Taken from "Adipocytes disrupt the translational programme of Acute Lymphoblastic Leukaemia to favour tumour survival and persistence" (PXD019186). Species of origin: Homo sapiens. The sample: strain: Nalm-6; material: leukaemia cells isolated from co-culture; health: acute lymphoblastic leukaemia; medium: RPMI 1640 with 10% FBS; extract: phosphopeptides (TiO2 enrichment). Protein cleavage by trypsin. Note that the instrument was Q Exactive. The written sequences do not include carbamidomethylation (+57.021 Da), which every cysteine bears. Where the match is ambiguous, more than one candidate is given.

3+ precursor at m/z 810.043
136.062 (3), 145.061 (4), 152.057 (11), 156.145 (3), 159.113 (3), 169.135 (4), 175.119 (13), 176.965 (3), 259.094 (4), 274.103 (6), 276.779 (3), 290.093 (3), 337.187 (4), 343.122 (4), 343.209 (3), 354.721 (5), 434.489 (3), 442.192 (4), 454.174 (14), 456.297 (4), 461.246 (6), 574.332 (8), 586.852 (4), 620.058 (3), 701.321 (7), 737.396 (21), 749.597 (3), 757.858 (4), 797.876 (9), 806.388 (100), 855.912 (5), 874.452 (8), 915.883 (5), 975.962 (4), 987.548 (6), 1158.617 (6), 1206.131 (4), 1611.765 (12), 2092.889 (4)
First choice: SGESVEEVPLY[+79.9663]GNLHYLQTGR (prob. 0.99)
Theoretical neutral mass: 2427.1108 Da | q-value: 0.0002 | From protein: Signaling threshold-regulating transmembrane adapter 1 (SIT1, Q9Y3P8) | Residues the ladder does not order: S1-G2, S4-E7, G12-N13, Q18-G20
Peak assignments: 806.39 [y13++]; 737.40 [y6]; 454.17 [internal-PLY[+79.9663]]; 175.12 [y1]; 1611.77 [y13]; 797.88 [y13-NH3++]; 874.45 [y7]; 574.33 [y5]; 701.32 [y11++]; 1158.62 [y10]; 461.25 [y4]; 274.10 [b3]; 987.55 [y8]; 855.91 [y14++]; 442.19 [b5-H2O]; 975.96 [y16-H2O++]; 145.06 [b2]; 343.12 [b4-H2O]; 757.86 [y12++]; 259.09 [internal-EE]